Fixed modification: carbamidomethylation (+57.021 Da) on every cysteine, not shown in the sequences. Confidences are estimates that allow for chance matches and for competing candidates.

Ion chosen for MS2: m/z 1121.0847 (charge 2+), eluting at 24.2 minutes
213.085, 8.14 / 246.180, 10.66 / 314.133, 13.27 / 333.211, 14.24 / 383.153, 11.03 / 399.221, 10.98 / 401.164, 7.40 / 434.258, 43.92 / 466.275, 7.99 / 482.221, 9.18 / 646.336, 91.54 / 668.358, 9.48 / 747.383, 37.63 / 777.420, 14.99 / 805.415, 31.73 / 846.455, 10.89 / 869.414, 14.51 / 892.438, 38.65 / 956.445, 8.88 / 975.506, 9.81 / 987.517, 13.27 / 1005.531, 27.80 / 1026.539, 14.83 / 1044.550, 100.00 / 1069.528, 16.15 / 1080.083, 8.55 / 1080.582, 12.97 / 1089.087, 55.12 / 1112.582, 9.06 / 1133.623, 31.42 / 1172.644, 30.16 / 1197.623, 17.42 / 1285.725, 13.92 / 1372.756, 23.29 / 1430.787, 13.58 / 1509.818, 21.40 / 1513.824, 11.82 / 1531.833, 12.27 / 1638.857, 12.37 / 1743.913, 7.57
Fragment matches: 1044.550 is y10, 646.336 is y6, 1089.087 is parent-CH4SO 2+, 434.258 is y4, 747.383 is y7, 805.415 is b7-CH4SO, 1133.623 is b10-CH4SO, 1172.644 is y11, 1005.531 is b9-CH4SO, 1372.756 is y13, 1509.818 is y14, 1197.623 is b10, 1069.528 is b9, 1026.539 is y10-H2O, 869.414 is b7, 333.211 is y3, 1285.725 is y12, 1430.787 is b13-CH4SO, 314.133 is int(TPD), 1638.857 is y15, 1531.833 is b14-CH4SO, 399.221 is int(PTVT), 846.455 is y8, 246.180 is y2, 668.358 is b6-CH4SO, 1112.582 is parent-NH3 2+, 956.445 is b8, 213.085 is int(PD), 466.275 is int(HSLK), 1743.913 is b16-CH4SO, 401.164 is int(PDTS)
Shortlist:
* VKDM(+15.99)IEHSLKPTVTPDTSVK 99%
Modifications: oxidation on M4; Molecular formula: C97H165N25O33S; Precursor mass error: -7.8 ppm; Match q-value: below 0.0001; From protein: KpsF/GutQ family protein (Fjoh_0282, A5FNA5); Organism: Flavobacterium johnsoniae; Order not fixed by the main ion series: V1-I5, P11-T12, P15-D16, V19-K20

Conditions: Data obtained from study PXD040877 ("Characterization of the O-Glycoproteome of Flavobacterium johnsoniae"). The sample was obtained from Flavobacterium johnsoniae UW101. Recorded for this sample: strain: UW101; material: soluble fraction; extract: SDS-PAGE gel bands, trypsin digest. Peptides were produced with trypsin as the protease. MS instrument: Orbitrap Fusion Lumos.